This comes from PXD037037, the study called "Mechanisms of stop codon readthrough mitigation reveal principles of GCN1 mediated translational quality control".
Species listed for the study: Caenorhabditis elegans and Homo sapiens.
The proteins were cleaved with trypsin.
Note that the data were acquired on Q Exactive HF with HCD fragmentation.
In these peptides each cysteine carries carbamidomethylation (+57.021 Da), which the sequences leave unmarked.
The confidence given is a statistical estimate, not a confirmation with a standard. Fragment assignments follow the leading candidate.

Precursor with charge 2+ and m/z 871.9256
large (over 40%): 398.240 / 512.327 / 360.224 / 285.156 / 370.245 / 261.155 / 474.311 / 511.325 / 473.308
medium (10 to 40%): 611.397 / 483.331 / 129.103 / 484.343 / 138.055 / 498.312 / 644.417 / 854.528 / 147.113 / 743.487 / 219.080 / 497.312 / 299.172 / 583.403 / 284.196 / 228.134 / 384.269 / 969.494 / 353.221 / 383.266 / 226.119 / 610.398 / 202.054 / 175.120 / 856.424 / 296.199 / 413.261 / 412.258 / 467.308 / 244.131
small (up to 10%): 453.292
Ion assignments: 147.113 -> y1, 856.424 -> y7, 969.494 -> y8, 219.080 -> b2, 129.103 -> y1-H2O, 226.119 -> b3-CH4SO
Leading candidate: AM(ox)AENQLINEEHISK
Assignment confidence: highly likely
Modified residues: oxidation on M2; Mass error: +3.5 ppm; Matched intensity: 10%; Bond coverage: 4 of 14; Protein match: Apoptosis-linked gene 2-interacting protein X 1 (alx-1, P34552); Protein's organism: Caenorhabditis elegans